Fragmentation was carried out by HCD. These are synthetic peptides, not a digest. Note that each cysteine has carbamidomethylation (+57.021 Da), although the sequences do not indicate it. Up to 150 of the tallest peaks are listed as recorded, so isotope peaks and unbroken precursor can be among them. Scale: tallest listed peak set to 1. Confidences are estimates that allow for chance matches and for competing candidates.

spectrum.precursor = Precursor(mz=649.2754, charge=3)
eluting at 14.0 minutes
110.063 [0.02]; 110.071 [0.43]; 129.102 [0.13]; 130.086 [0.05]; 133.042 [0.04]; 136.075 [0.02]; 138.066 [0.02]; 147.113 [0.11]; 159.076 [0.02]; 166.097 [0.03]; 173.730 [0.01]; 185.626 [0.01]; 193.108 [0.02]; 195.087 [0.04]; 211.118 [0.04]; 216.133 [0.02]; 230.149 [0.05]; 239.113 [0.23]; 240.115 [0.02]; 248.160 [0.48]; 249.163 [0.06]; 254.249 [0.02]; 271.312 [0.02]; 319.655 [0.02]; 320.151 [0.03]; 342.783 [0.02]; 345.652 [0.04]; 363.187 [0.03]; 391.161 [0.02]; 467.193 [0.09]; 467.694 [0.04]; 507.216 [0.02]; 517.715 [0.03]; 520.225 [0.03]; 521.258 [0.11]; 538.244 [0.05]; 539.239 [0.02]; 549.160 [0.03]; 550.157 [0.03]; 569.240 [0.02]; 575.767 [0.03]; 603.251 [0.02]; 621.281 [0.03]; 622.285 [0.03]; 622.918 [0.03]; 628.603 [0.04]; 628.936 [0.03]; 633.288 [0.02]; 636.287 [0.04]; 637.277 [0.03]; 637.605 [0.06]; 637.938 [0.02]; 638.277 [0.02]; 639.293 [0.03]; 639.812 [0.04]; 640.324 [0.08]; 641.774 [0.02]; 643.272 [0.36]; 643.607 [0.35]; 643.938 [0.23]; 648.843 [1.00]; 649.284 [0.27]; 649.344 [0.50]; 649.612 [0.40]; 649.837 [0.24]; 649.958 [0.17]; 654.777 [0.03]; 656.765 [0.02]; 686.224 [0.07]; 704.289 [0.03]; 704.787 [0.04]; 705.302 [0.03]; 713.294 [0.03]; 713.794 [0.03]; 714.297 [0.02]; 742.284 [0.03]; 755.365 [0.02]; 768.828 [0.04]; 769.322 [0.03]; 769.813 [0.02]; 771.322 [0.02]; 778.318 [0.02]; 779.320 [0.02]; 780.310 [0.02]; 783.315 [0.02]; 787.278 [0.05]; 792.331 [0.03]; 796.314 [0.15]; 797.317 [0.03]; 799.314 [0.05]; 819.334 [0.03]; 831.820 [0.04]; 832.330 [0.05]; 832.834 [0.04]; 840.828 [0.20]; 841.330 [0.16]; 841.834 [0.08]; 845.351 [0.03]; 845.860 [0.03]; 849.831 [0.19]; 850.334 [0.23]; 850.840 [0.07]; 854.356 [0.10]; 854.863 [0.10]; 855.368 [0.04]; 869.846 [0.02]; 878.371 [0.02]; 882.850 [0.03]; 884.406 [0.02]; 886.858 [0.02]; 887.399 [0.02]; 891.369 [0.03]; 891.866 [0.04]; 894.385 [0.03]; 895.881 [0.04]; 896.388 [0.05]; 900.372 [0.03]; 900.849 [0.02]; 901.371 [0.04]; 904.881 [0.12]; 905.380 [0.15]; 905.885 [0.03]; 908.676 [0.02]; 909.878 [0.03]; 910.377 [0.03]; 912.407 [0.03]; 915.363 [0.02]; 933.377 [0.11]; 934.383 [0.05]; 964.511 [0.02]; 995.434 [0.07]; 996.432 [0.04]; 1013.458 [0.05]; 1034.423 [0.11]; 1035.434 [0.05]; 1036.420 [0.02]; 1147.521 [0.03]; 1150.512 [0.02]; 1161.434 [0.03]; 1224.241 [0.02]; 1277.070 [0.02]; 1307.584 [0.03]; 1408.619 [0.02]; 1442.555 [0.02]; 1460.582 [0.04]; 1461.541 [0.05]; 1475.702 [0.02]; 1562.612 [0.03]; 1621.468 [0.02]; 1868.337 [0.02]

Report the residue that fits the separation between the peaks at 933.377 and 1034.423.
Observed 101.046, residue mass 101.048, matched to threonine (T).

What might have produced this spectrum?
HTGNGATCLTHCDGTDTK 0.99

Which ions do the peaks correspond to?
248.160 -> y2, 110.071 -> immonium H, 643.272 -> parent-H2O^3, 643.607 -> parent-H2O^3 M+1, 239.113 -> b2, 643.938 -> parent-H2O^3 M+2, 850.334 -> b16^2 M+1, 840.828 -> b16-H2O^2, 849.831 -> b16^2, 841.330 -> b16-H2O^2 M+1, 796.314 -> y7, 905.380 -> y17^2 M+1, 129.102 -> y1-H2O, 904.881 -> y17^2, 1034.423 -> y9, 521.258 -> y5, 933.377 -> y8, 147.113 -> y1, 854.356 -> y16^2, 854.863 -> y16^2 M+1, 467.193 -> b5, 841.834 -> b16-H2O^2 M+2, 995.434 -> b10-H2O, 850.840 -> b16^2 M+2, 249.163 -> y2 M+1, 538.244 -> b6, 230.149 -> y2-H2O, 934.383 -> y8 M+1, 130.086 -> y1-NH3, 799.314 -> b8, 896.388 -> y17-NH3^2, 1035.434 -> y9 M+1, 1013.458 -> b10, 636.287 -> y6, 891.866 -> b17-H2O^2 M+1, 996.432 -> b10-H2O M+1, 133.042 -> immonium C(cam), 855.368 -> y16^2 M+2, 704.787 -> y12^2, 211.118 -> a2, 895.881 -> y17-H2O^2, 768.828 -> y14^2, 713.294 -> b13^2, 639.293 -> b7, 517.715 -> y9^2, 894.385 -> b9-H2O, 912.407 -> b9, 621.281 -> b7-H2O, 891.369 -> b17-H2O^2, 900.372 -> b17^2, 575.767 -> b11^2, 845.860 -> y16-H2O^2 M+1, 1147.521 -> y10, 363.187 -> y3, 845.351 -> y16-H2O^2, 905.885 -> y17^2 M+2, 704.289 -> b13-H2O^2, 797.317 -> y7 M+1, 713.794 -> b13^2 M+1, 520.225 -> b6-H2O, 320.151 -> b7^2, 792.331 -> b15^2, 1150.512 -> b11, 778.318 -> y7-H2O, 884.406 -> a9, 915.363 -> y8-H2O, 714.297 -> b13^2 M+2, 391.161 -> b8-H2O^2, 779.320 -> y7-H2O M+1, 240.115 -> b2 M+1, 783.315 -> b15-H2O^2, 771.322 -> a8, 159.076 -> internal TG

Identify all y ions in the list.
y1, y2, y3, y5, y6, y7, y8, y9, y10, y12, y14, y16 and y17.

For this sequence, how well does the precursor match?
Against the calculated m/z of 649.2758, the error is -0.5 ppm.

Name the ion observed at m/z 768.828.
The peak at m/z 768.828 is the ion y14^2, which here means the last 14 residues (GATCLTHCDGTDTK), charge 2+.

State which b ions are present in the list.
b2, b5, b6, b7, b8, b9, b10, b11, b13, b15, b16 and b17.